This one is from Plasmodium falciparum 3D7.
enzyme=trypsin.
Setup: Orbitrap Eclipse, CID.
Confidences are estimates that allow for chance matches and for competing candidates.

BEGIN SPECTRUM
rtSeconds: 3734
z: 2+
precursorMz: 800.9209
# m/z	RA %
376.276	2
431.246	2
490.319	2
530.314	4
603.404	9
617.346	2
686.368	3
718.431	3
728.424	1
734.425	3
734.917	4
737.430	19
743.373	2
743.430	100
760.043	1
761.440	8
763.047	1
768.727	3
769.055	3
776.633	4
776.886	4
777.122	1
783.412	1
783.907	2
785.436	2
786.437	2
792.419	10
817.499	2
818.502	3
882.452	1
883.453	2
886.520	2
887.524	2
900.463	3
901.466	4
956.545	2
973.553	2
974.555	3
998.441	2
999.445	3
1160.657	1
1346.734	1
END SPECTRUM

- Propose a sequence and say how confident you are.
  1) (+229.16)-NSVSS(+79.97)VDINK(+229.16) [0.98]

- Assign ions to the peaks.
  376.276 y1, 490.319 y2, 603.404 y3, 718.431 y4, 817.499 y5, 431.246 b2, 530.314 b3, 617.346 b4, 998.441 b7, 886.520 y6-98, 973.553 y7-98, 686.368 b5-98, 785.436 b6-98, 900.463 b7-98